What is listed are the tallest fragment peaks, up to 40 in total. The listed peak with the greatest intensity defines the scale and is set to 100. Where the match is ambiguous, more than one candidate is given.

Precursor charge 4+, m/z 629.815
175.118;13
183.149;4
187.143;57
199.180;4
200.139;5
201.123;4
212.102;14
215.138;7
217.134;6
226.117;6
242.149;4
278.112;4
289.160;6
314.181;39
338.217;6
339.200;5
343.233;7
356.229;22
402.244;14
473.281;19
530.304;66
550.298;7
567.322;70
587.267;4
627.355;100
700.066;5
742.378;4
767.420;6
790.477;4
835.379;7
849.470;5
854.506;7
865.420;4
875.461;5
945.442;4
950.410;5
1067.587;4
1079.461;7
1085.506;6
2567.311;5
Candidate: KNIPNPFEDFTKDDIDPGAINR 90%
Modified residues: none; Molecular formula: C111H170N30O37; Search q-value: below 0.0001; From protein: Phospholipid-transporting ATPase DNF1 (DNF1, P32660); Residues: 142-163
Labelled peaks:
y1: 175.118
int(PN): 212.102
b2-NH3: 226.117
int(GAI): 242.149
y2: 289.160
y6++: 314.181
b3-H2O: 338.217
b3-NH3: 339.200
b3: 356.229
y3: 402.244
y4: 473.281
y5: 530.304
b5-NH3: 550.298
b5: 567.322
y6: 627.355
y7: 742.378
b16++: 945.442

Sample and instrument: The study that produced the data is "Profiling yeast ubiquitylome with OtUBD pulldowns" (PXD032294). The material is from Saccharomyces cerevisiae. Sample details: material: whole cell lysate, affinity pulldown eluate; medium: YPD; time: mid-exponential phase. For digestion, trypsin was used. Source instrument: Q Exactive.